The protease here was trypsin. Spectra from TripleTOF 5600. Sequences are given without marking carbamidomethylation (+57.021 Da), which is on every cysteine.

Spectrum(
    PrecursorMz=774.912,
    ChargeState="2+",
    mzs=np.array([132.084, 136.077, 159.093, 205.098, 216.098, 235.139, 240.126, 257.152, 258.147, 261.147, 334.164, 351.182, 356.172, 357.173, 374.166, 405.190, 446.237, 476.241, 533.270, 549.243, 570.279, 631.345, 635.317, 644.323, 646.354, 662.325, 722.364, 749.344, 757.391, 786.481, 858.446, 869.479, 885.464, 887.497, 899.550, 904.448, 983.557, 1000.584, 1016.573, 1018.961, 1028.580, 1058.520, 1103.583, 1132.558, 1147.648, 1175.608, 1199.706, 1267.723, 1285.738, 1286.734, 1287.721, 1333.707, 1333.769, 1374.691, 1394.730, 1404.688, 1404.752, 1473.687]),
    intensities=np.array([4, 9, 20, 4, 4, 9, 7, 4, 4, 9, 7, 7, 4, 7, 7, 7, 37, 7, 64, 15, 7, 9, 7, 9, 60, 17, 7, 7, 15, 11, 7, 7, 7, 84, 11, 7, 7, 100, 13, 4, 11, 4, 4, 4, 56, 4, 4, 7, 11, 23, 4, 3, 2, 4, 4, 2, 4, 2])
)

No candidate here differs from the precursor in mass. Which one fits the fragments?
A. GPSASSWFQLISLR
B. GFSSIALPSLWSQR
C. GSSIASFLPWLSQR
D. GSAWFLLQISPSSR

Best fit: D
How many b and y ions does each candidate match? 2 for A, 2 for B, 2 for C and 14 for D.

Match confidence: confident
Fragment annotation:
| m/z | ion |
|---|---|
| 1000.584 | y9 |
| 887.497 | y8 |
| 533.270 | y5 |
| 646.354 | y6 |
| 1147.648 | y10 |
| 446.237 | y4 |
| 159.093 | immonium W |
| 662.325 | b6 |
| 549.243 | b5 |
| 757.391 | b7-H2O |
| 1016.573 | b9 |
| 644.323 | b6-H2O |
| 885.464 | b8-H2O |
| 405.190 | internal-AWF |
| 869.479 | y8-H2O |
| 983.557 | y9-NH3 |
| 216.098 | b3 |
| 1103.583 | b10 |
| 1374.691 | b13 |
| 1404.752 | y12 |
| 1333.707 | y11 |